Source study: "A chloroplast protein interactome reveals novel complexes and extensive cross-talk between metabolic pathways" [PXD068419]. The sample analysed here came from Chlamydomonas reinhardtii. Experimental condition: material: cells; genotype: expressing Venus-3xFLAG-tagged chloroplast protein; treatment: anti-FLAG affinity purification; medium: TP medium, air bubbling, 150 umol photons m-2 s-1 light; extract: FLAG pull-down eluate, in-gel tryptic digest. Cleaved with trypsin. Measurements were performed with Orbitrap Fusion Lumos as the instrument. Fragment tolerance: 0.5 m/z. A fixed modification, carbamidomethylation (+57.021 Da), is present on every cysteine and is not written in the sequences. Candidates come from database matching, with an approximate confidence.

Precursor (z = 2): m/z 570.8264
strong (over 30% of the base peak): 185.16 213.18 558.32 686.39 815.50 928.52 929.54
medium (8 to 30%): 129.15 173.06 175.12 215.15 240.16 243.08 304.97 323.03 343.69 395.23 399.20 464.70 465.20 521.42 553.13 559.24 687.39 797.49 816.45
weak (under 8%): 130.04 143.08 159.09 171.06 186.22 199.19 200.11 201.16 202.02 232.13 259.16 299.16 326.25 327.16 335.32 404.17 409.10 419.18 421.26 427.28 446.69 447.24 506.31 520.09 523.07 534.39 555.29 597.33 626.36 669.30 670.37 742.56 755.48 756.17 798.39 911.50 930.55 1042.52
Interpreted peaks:
- y1, 175.12
- y2, 232.13
- y3, 395.23
- y4, 558.32
- y5, 686.39
- y5++, 343.69
- y6, 815.50
- y7, 928.52
- y7++, 464.70
- y8++, 521.42
- b2, 213.18
- b3, 326.25
- y2-NH3, 215.15
- y5-NH3, 669.30
- y6-H2O, 797.49
- y6-H2O++, 399.20
- y7-NH3, 911.50
- a2, 185.16
- a4, 427.28
- y4 M+1, 559.24
- y5 M+1, 687.39
- y6 M+1, 816.45
- y7 M+1, 929.54
Top hit: VIIEKYYGR (0.99)
Modified residues: none
Calculated monoisotopic mass: 1139.6339 Da
Cleavages seen: 8 of 8
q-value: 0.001
From protein: Uncharacterized protein (CHLRE_12g498250v5, A8JGK1)
Location: 15-23
Taxon: Chlamydomonas reinhardtii
Neutral mass: 1139.638 Da
Residues the ladder does not order: none